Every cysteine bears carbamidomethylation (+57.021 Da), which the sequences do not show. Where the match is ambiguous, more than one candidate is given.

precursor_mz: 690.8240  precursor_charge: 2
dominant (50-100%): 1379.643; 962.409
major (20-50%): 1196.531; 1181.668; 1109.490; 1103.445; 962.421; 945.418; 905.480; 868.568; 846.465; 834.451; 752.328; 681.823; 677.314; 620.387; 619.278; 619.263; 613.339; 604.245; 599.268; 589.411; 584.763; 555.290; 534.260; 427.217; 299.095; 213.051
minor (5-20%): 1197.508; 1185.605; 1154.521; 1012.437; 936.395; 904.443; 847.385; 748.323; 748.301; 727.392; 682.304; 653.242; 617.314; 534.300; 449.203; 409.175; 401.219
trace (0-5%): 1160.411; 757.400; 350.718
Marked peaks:
mz,ion
619.278,y5
748.323,y6 +E
847.385,y7 +V
962.421,y8 +D
1109.490,y9 +F
1196.531,y10 +S
534.260,b5
401.219,b4-H2O
681.823,parent-H2O^2+
682.304,parent-NH3^2+
Sequence: ALSFDVENNSER
P(correct): 0.99
Molecular formula: C57H89N17O23; Calculated mass: 1379.6317 Da; Matched intensity: 20%; Bond coverage: 6 of 11; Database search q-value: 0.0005; Precursor neutral mass: 1379.633 Da

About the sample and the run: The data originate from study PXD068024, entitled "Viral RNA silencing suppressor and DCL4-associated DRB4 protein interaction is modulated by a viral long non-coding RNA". Biological source: Nicotiana benthamiana. The study searches for host protein partners of the beet necrotic yellow vein virus silencing suppressor p14 in Nicotiana benthamiana leaves. Partners were captured by anti-Flag immunoprecipitation of transiently expressed Flag-p14 (against untagged p14) and by TurboID proximity labelling of TurboID-EYFP-p14 (against TurboID-EYFP), three biological replicates per construct, followed by LC-MS/MS. Sample conditions: material: leaf; treatment: TurboID-EYFP-p14 (bait); extract: streptavidin enrichment of biotinylated proteins; dose: 200 µM biotin; time: 40 h post-infiltration plus 6 h biotin; method: timsTOF Pro 2, DDA. Digestion: trypsin.